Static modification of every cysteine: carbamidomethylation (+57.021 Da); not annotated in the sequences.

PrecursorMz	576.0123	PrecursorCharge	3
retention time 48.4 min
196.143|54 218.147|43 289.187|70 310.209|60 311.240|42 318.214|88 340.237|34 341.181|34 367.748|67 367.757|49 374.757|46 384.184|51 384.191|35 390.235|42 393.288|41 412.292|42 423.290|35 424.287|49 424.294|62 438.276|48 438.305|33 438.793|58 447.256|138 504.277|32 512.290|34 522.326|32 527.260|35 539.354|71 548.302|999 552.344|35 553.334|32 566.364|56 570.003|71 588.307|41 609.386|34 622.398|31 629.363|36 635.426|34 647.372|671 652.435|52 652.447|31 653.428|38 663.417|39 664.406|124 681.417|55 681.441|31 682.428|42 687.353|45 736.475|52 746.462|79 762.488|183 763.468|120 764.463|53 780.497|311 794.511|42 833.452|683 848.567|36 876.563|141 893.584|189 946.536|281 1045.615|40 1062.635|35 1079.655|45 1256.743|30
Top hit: QITKPLVIWVTGTAAK (0.99)
Theoretical neutral mass: 1725.0189 Da | Bond coverage: 9 of 15 | Species: Candidatus Lokiarchaeum | Observed mass: 1725.015 Da
Annotated peaks:
218.147  y2
289.187  y3
390.235  y4
438.305  int KPLV
447.256  y5
548.302  y6
570.003  p-H2O+++
629.363  y7-H2O
647.372  y7
663.417  b6-H2O
664.406  b6-NH3
762.488  b7-H2O
763.468  b7-NH3
780.497  b7
833.452  y8
876.563  b8-NH3
893.584  b8
946.536  y9
1045.615  y10
1062.635  b9-NH3
1079.655  b9

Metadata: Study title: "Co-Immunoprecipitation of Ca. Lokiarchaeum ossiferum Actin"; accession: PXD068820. The sample material stems from Candidatus Lokiarchaeum ossiferum. Sample conditions: material: formaldehyde-crosslinked cell lysate; treatment: IgG beads (control); extract: immunoprecipitation, on-bead digest. The sample was digested using trypsin. Instrument used: timsTOF HT.